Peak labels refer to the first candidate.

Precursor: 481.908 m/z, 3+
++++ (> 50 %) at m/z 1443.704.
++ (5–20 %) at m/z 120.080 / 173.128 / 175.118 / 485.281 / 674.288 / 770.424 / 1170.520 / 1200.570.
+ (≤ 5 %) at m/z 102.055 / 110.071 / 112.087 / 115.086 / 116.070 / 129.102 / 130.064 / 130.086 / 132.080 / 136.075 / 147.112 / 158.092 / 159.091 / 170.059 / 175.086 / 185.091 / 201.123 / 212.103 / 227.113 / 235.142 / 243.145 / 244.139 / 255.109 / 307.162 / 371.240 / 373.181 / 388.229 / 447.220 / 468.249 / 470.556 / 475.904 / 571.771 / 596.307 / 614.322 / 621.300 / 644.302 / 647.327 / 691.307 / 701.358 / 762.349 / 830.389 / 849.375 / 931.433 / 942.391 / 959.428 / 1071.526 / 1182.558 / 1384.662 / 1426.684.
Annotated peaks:
175.118: y1
388.229: y3
485.281: y4
243.145: y4++
614.322: y5
770.424: y6
1071.526: y8
1200.570: y9
244.139: b2
373.181: b3
674.288: b5
830.389: b6
959.428: b7
1170.520: b9
158.092: y1-NH3
596.307: y5-H2O
1182.558: y9-H2O
227.113: b2-NH3
931.433: a7
475.904: prec-H2O+++
1443.704: prec
102.055: E immonium
112.087: R-NH3 immonium
159.091: W immonium
Sequence: SREWDREPNVR 0.99
Modified residues: none

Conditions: Proteins were proteolysed with trypsin. What were the spectra measured on? Q Exactive. Peaks come from MaxQuant's processed lists, in which most multiply charged fragments are given as 1+.